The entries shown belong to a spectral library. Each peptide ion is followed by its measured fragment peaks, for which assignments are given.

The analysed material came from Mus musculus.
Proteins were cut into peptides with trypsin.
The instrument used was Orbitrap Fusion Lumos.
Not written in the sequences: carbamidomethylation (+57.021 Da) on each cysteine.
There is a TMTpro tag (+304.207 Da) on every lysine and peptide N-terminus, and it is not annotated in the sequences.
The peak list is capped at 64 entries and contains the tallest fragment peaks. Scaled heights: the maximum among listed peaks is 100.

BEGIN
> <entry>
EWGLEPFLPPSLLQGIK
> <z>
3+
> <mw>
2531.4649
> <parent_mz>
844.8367
mz         intensity  Annotation
919.487    100        b5
451.322    63         y1
621.431    51         y3
628.900    43         y9²⁺
790.447    41         b4
677.361    39         b3
434.261    30         b1
217.134    26         int PF-CO
749.499    22         y4
629.412    21
395.230    20         int LPPS
1163.615   19         b7
120.081    19         imm(F)
862.579    19         y5
732.452    18         y4-NH3
245.130    17         int PF
508.312    17
367.236    16
230.172    15
282.146    15         int PPS
891.489    14
636.379    13         int PPSLLQ
762.458    12
620.343    12         b2
564.408    12         y2
480.322    11
305.216    11         whole tag
1256.806   11         y9
298.176    10         int PSL
1276.709   10         b8
102.056    10         imm(E)
1135.610   9          a7
731.478    9          y4-H2O
280.167    9          int PSL-H2O
1016.540   8          b6
418.302    7
1534.818   7
605.327    7
1159.740   6          y8
264.137    6          int PPS-H2O
1101.695   6
921.481    6
201.126    6          int SL
175.119    6
173.151    6
817.473    6
650.432    5
377.219    5
110.072    5
1248.714   5
453.738    5
2369.018   5
164.746    4
331.262    4
493.547    4
362.620    4
152.554    4
198.402    4
226.973    4
END
Confidence: secure

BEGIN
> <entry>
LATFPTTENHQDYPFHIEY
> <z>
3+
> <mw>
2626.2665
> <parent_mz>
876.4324
mz         intensity  Annotation
110.072    100        imm(H)
737.454    23         b4
830.422    19         b12²⁺
590.385    18         b3
120.081    15         imm(F)
418.300    11         b1
489.339    10         b2
821.907    9          b12-NH3²⁺
230.171    8
911.948    8          b13²⁺
719.442    7          b4-H2O
897.959    7
451.322    7
708.879    6          b10²⁺
223.157    6          int HI-CO
572.378    6          b3-H2O
305.215    6          whole tag
136.076    6          imm(Y)
709.478    5
251.150    5          int HI
1279.677   5          b9
903.441    4          b13-NH3²⁺
821.421    4          b12-H2O²⁺
889.450    4
215.141    4          int IE-CO
772.909    4          b11²⁺
1280.706   4
382.190    4          int PFH
293.115    4          y2-H2O
323.227    3
362.185    3
717.397    3
805.406    3
285.136    3          int FH
1020.518   3
561.274    3          y4
935.567    3          b6
381.153    3          int ENH
243.136    2          int IE
923.394    2
902.956    2          b13-H2O²⁺
1165.656   2          b8
764.418    2
763.389    2
264.136    2
544.221    2          int HQDY
252.110    2          int NH
1086.457   2
788.338    2
1034.007   2          b15²⁺
175.120    2
812.908    2
390.308    2          a1
181.099    2
159.093    2
1025.503   2          b15-NH3²⁺
1166.638   2
1596.896   2
917.533    2          b6-H2O
694.882    2
465.250    2
710.461    2
894.432    2
257.142    2          int FH-CO
END
Confidence: secure

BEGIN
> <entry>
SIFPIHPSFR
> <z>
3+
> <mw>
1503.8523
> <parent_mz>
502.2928
mz         intensity  Annotation
110.072    100        imm(H)
652.400    43         b3
120.081    40         imm(F)
506.271    35         y4
505.331    26         b2
710.495    24
392.249    24         b1
175.120    17         y1
588.409    15
659.445    13
643.336    11         y5
418.299    10
489.339    9
235.119    9          int HP
197.129    8
305.214    8          whole tag
624.414    8          a3
853.471    8          y7
136.077    8
613.443    8
420.245    7
776.413    7
847.543    7
514.372    6
848.525    6
756.418    6          y6
158.092    6          y1-NH3
230.170    5
647.371    5
169.135    5
310.215    5
477.336    5          a2
451.324    5
387.202    4
1053.724   4
1418.254   4
174.998    4
102.055    4
749.457    4          b4
299.062    4
1516.078   4
182.188    3
487.316    3          b2-H2O
288.211    3
183.150    3
188.753    3
107.273    3
END
Confidence: secure

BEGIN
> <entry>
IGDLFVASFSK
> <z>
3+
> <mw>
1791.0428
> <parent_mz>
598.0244
mz         intensity  Annotation
120.081    100        imm(F)
703.435    59         b4
850.503    48         b5
590.349    47         b3
159.092    39
538.356    35         y2
524.784    34
451.325    30         y1
538.783    23
230.171    15
588.320    14
110.072    14
489.250    13
305.216    11         whole tag
822.515    9          a5
207.113    9
685.419    9          y3
574.323    9
418.301    8          b1
772.458    8          y4
102.056    8
768.474    8
762.435    6
199.181    6
155.083    6
434.263    6
431.715    6
227.178    5
624.331    5
849.492    5
780.449    5
565.306    5
440.722    5
175.119    5
299.104    5
675.433    5
843.504    4          y5
103.055    4
219.151    4
161.150    4
368.696    4
139.197    4
1174.116   4
107.706    4
384.691    4
END
Confidence: secure

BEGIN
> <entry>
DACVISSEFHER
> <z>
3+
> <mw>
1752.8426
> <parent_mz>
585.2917
mz         intensity  Annotation
651.312    100        b3
891.404    49         y7
175.120    41         y1
110.072    39         imm(H)
560.304    37
750.380    35         b4
404.286    32
491.278    31         b2
420.244    30         b1
623.313    24         a3
451.323    21
588.287    18         y4
116.017    16
1004.489   15         y8
249.136    15
804.368    15         y6
722.387    15         a4
480.260    14
102.056    14         imm(E)
230.172    13
765.390    13
508.307    13
305.216    12         whole tag
120.082    12         imm(F)
294.158    12
424.198    12         y3-NH3
405.192    10
376.291    10
1015.524   9
304.164    8          y2
441.221    8          y3
267.112    8          int HE
717.330    8          y5
136.077    7
874.380    7          y7-NH3
571.262    6          y4-NH3
595.283    6
664.389    6
532.335    6
1014.597   6
650.312    5
414.179    5          int EFH
285.136    5          int FH
492.289    5
199.183    5
579.381    5
259.147    5
179.098    5
164.615    5
323.225    5
325.445    5
158.093    4          y1-NH3
173.151    4
END
Confidence: secure